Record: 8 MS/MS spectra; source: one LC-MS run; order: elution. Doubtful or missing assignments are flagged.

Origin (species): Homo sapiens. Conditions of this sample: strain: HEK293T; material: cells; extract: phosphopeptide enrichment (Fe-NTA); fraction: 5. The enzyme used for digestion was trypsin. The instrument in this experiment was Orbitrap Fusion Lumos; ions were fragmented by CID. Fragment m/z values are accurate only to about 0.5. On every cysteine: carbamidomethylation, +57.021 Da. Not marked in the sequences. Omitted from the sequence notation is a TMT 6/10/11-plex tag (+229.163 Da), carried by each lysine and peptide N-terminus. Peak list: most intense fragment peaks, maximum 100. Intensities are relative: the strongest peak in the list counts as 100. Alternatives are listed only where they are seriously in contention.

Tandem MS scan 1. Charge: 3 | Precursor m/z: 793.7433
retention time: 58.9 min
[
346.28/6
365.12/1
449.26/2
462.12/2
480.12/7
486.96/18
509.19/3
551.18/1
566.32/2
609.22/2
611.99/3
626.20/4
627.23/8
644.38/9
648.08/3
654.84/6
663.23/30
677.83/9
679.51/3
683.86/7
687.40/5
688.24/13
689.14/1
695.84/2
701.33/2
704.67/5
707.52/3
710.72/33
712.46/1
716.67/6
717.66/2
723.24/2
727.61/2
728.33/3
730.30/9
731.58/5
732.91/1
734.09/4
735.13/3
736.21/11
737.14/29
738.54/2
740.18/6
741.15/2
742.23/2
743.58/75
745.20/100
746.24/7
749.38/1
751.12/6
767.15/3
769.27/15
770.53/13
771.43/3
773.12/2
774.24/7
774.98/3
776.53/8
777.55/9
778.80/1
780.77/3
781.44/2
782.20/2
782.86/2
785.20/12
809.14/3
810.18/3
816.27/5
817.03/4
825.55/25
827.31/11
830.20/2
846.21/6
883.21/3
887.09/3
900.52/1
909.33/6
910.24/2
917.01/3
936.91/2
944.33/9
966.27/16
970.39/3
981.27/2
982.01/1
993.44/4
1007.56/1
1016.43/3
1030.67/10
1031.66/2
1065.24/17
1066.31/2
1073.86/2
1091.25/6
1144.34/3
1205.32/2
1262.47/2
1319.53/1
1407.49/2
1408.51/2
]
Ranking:
* SAVQKPPSTGS(ph)APAIESVD (moderate)
* SAVQKPPST(ph)GSAPAIESVD (very weak)
* SAVQKPPS(ph)TGSAPAIESVD (very weak)
Too few site-determining ions to place the modification firmly.
Observed mass: 2378.208 Da
Peak identities, assuming the first: y4 at 449.26, b5++ at 486.96, b8++ at 627.23, b9++ at 677.83, y7 at 730.30, b12-H3PO4++ at 776.53, b12++ at 825.55, y15++ at 883.21, b15-H3PO4++ at 917.01, b15++ at 966.27, b16++ at 1030.67, b17-H2O++ at 1065.24, y14 at 1407.49, y14 M+1 at 1408.51

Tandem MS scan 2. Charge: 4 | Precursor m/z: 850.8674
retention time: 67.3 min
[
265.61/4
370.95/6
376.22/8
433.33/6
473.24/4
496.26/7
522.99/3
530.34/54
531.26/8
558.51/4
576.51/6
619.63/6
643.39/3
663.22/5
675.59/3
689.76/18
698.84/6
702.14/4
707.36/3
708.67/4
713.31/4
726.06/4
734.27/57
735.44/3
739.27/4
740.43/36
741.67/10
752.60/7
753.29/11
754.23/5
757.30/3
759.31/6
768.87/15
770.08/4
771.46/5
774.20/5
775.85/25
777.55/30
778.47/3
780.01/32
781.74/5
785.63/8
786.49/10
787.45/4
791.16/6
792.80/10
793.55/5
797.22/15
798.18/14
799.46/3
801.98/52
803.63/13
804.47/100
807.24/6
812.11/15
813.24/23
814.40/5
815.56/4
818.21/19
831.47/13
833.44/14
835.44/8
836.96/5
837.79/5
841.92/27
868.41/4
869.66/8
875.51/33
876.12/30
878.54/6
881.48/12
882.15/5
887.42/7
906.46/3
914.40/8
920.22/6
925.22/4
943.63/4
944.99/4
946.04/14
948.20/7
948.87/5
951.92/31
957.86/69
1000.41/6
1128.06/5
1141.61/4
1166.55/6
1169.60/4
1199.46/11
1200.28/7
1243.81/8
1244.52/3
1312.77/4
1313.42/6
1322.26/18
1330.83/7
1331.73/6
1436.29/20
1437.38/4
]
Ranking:
* GRLDSSEMDHS(ph)ENEDYT(ph)MSSPLPGK (very weak)
* GRLDSSEMDHS(ph)ENEDYTMSS(ph)PLPGK (very weak)
* GRLDSSEMDHS(ph)ENEDY(ph)TMSSPLPGK (very weak)
* GRLDS(ph)S(ph)EMDHSENEDYTMSSPLPGK (very weak)
Too few site-determining ions to place the modification firmly.
Observed mass: 3399.440 Da
Peak identities, assuming the first: y1 at 376.22, y2 at 433.33, y3 at 530.34, y3 M+1 at 531.26, y4 at 643.39, y5 at 740.43, y11++ or b17-H3PO4+++ at 753.29, y12-H3PO4++ at 768.87, b18-H3PO4+++ at 797.22, b13-H3PO4++ at 835.44, b13-H2O++ at 875.51, y7 at 914.40, b22+++ or b15-H3PO4++ at 957.86, y20++ or b20-H2O++ at 1322.26, b22++ at 1436.29

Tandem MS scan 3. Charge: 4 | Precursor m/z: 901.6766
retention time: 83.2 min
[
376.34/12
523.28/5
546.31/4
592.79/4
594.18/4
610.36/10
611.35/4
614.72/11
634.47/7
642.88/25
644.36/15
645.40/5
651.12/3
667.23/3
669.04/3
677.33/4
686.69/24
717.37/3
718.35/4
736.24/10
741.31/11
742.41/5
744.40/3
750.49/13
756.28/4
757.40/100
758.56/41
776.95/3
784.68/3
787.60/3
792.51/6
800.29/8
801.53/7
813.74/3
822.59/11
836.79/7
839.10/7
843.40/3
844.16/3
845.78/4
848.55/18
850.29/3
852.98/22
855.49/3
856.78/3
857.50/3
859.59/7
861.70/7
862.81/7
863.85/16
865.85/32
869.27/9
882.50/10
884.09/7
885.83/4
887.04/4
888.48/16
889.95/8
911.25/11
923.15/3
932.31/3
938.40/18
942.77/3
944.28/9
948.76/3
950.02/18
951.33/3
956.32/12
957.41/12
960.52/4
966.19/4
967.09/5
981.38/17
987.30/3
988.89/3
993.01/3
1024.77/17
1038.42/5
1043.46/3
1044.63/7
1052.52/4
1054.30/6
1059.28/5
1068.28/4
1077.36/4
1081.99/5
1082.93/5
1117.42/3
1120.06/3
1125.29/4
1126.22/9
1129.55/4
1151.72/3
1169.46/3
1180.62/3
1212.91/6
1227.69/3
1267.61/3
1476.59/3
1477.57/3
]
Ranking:
* DSLVLPPTQSSSDSS(ph)PPEVSGPSSSQMSM(ox)K (weak)
* DSLVLPPTQSSSDSSPPEVS(ph)GPSSSQMSM(ox)K (very weak)
* DSLVLPPTQSSSDS(ph)SPPEVSGPSSSQMSM(ox)K (very weak)
Too few site-determining ions to place the modification firmly.
Observed mass: 3602.677 Da
Peak identities, assuming the first: y1 at 376.34, y2 at 523.28, y3 at 610.36, y3 M+1 at 611.35, y9++ at 614.72, y10++ at 642.88, b4 at 644.36, b4 M+1 at 645.40, y4 at 741.31, y4 M+1 at 742.41, b5 at 757.40, b5 M+1 at 758.56, y13++ at 800.29, b14++ at 822.59, y5 at 869.27, y15-H2O++ at 888.48, y6-H2O at 938.40, y6 at 956.32, y16++ at 981.38, y17++ at 1024.77, y7 at 1043.46, b8 at 1052.52, y18++ at 1081.99, y20-H3PO4++ at 1120.06, b9 at 1180.62

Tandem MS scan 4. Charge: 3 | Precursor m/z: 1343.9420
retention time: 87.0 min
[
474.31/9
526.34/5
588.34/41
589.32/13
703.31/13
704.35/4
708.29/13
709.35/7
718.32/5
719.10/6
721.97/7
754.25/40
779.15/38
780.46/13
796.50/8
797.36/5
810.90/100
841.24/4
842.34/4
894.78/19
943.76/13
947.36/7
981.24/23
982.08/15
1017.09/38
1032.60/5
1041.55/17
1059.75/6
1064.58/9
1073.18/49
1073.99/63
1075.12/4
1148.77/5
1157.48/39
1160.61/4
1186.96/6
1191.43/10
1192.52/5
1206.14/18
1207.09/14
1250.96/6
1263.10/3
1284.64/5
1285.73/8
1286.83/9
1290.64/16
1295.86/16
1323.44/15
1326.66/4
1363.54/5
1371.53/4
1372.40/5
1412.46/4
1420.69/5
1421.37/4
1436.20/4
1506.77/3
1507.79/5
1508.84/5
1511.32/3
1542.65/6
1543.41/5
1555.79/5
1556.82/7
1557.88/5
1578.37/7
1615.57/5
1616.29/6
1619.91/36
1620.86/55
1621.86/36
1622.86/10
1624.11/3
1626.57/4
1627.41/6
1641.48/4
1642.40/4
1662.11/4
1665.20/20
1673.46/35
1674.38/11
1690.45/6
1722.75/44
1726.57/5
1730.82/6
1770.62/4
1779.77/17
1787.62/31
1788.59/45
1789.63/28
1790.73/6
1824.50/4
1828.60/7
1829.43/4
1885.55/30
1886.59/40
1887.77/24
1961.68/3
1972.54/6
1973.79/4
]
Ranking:
* MLPHAPGVQM(ox)QAIPEDAIPEES(ph)GDEDEDDPDK (very strong)
Monoisotopic mass: 4028.7950 Da | Observed mass: 4028.804 Da
Peak identities: b2 or y6++ at 474.31, y3 at 588.34, y3 M+1 at 589.32, y4 at 703.31, y4 M+1 at 704.35, b4 at 708.29, b4 M+1 at 709.35, b11++ at 718.32, b12++ at 754.25, b5 at 779.15, b13++ at 810.90, y13++ or y14-H3PO4++ at 894.78, y14++ at 943.76, y6 at 947.36, b16++ at 981.24, b8 at 1032.60, b18++ at 1073.18, y18++ at 1157.48, b9 at 1160.61, y8 at 1191.43, y8 M+1 at 1192.52, y19++ at 1206.14, b10-NH3 at 1290.64, y10 at 1363.54, b12 at 1506.77, b13 at 1619.91, y12-H2O at 1641.48, y12-H2O M+1 at 1642.40, y14-H3PO4 at 1787.62, y13 at 1788.59, y13 M+1 at 1789.63, y14 at 1885.55, y14 M+1 at 1886.59

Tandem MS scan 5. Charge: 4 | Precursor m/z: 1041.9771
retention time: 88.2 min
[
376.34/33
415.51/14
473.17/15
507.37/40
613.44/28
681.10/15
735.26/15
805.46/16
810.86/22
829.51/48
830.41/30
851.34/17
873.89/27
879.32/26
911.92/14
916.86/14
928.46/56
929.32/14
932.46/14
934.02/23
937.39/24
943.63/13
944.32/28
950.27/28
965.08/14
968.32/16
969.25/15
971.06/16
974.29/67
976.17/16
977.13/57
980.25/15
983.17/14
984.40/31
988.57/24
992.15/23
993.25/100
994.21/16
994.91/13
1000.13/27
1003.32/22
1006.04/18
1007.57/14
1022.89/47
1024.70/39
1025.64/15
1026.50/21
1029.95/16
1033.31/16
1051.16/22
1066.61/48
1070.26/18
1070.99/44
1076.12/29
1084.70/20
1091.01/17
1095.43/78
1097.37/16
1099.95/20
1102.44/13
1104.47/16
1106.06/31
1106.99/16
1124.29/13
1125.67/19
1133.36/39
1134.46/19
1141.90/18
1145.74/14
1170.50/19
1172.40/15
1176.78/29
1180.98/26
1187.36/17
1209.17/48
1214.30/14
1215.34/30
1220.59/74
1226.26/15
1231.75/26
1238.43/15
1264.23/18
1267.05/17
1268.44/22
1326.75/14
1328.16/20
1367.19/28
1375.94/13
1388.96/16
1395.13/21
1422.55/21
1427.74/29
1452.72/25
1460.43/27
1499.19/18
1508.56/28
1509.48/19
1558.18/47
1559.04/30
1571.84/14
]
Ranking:
* TS(ph)DPSAAVNHVSSTTSLGENYEDDDLVNSDEVMK (very weak)
* TSDPS(ph)AAVNHVSSTTSLGENYEDDDLVNSDEVMK (very weak)
* T(ph)SDPSAAVNHVSSTTSLGENYEDDDLVNSDEVMK (very weak)
* TSDPSAAVNHVSS(ph)TTSLGENYEDDDLVNSDEVMK (very weak)
Too few site-determining ions to place the modification firmly.
Observed mass: 4163.879 Da
Peak identities, assuming the first: y1 at 376.34, y2 at 507.37, b3 at 613.44, y4 at 735.26, b17-H3PO4++ at 934.02, y6 at 937.39, b17++ at 983.17, b19++ at 1076.12, b20++ at 1133.36, b27++ at 1558.18

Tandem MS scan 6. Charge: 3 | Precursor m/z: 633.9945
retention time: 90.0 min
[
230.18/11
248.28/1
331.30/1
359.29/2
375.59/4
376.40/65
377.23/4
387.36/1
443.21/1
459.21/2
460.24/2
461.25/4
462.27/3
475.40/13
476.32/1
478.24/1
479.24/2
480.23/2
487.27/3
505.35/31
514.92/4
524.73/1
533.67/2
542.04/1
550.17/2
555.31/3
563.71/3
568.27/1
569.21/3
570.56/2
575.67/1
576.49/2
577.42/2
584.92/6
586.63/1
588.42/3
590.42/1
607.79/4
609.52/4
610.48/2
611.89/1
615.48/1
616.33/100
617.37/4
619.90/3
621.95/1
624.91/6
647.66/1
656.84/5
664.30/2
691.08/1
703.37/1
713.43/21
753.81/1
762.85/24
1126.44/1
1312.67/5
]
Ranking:
* LSLGS(ph)DDEADLVK (weak)
* LS(ph)LGSDDEADLVK (very weak)
Too few site-determining ions to place the modification firmly.
Observed mass: 1898.962 Da
Peak identities, assuming the first: y1-NH3 at 359.29, y1 at 376.40, y1 M+1 at 377.23, y2 at 475.40, y2 M+1 at 476.32, b8-H3PO4++ at 514.92, b8++ at 563.71, y3 at 588.42, b10-H3PO4++ at 607.79, b10++ at 656.84, b11-H3PO4++ at 664.30, b11++ at 713.43, b12++ at 762.85, b10 at 1312.67

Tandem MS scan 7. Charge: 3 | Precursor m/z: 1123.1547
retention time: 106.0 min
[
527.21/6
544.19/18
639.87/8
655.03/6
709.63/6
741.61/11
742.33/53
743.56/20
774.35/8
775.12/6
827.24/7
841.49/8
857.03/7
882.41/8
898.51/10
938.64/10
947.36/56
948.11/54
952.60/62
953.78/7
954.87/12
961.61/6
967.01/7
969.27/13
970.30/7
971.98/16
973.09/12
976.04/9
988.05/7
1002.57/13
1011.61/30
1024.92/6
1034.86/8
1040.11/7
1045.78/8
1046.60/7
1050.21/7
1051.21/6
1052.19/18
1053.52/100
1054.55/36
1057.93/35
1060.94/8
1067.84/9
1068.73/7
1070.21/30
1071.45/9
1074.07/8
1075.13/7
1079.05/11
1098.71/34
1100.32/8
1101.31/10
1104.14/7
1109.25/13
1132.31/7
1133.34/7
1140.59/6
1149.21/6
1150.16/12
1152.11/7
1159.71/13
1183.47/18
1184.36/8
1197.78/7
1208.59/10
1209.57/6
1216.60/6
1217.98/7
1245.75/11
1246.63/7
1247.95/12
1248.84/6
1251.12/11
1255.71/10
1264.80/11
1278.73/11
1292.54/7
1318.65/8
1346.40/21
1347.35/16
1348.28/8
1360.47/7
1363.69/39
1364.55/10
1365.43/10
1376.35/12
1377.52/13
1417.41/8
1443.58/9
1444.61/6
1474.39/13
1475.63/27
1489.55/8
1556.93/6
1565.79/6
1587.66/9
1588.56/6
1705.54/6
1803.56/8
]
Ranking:
* EANPTPLTPGASSLSQLGAYLDSDDS(ph)NGS(ph)N (weak)
* EANPTPLTPGASSLSQLGAYLDS(ph)DDSNGS(ph)N (very weak)
* EANPTPLTPGASSLSQLGAYLDS(ph)DDS(ph)NGSN (very weak)
Too few site-determining ions to place the modification firmly.
Observed mass: 3366.442 Da
Peak identities, assuming the first: b3 at 544.19, b5 at 742.33, b17-H2O++ at 938.64, b17++ at 947.36, b7 at 952.60, b7 M+1 at 953.78, b18-H2O++ at 967.01, b18++ at 976.04, b19-H2O++ at 1002.57, b19++ at 1011.61, y9-H2O at 1052.19, b8 at 1053.52, b8 M+1 at 1054.55, y9 at 1070.21, b21-H2O++ at 1140.59, b23++ at 1251.12, b11 at 1278.73, y11 at 1346.40, y11 M+1 at 1347.35, y13-H3PO4 at 1376.35, y13-H3PO4 M+1 at 1377.52, y12 at 1417.41, y13 at 1474.39, y14-H3PO4 at 1489.55, b14 at 1565.79

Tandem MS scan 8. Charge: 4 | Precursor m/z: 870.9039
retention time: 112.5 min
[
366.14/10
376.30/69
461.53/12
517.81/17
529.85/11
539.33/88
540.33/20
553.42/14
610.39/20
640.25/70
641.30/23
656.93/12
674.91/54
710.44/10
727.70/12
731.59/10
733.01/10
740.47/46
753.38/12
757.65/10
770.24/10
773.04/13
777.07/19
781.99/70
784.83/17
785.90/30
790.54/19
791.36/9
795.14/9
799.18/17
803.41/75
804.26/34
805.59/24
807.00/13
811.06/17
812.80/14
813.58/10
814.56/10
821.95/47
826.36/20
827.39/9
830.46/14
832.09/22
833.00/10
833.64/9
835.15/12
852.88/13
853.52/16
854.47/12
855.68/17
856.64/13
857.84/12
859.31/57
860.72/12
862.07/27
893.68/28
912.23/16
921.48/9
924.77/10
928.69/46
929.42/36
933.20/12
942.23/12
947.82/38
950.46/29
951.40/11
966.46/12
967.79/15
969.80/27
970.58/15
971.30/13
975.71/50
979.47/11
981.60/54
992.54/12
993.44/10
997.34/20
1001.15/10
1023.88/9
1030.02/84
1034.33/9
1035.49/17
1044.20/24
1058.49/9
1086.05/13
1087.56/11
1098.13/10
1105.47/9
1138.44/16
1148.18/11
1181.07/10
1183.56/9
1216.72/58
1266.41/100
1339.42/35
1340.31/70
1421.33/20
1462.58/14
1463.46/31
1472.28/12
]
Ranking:
* HSS(ph)ADNLANEMTYITETEDVFYTYK (weak)
* HS(ph)SADNLANEMTYITETEDVFYTYK (weak)
Too few site-determining ions to place the modification firmly.
Observed mass: 3479.586 Da
Peak identities, assuming the first: y1 at 376.30, b7++ at 517.81, y2 at 539.33, y2 M+1 at 540.33, b8++ at 553.42, b9++ at 610.39, y3 at 640.25, y3 M+1 at 641.30, b10++ at 674.91, b11++ at 740.47, b12-H2O++ at 781.99, y4 at 803.41, y4 M+1 at 804.26, b14++ at 928.69, y5 at 950.46, y5 M+1 at 951.40, b15++ at 979.47, b7 at 1034.33, b16++ at 1044.20, b8 at 1105.47, b19++ at 1216.72, b20++ at 1266.41, b21++ at 1339.42, b22++ at 1421.33, b11-NH3 or b23-H2O++ at 1462.58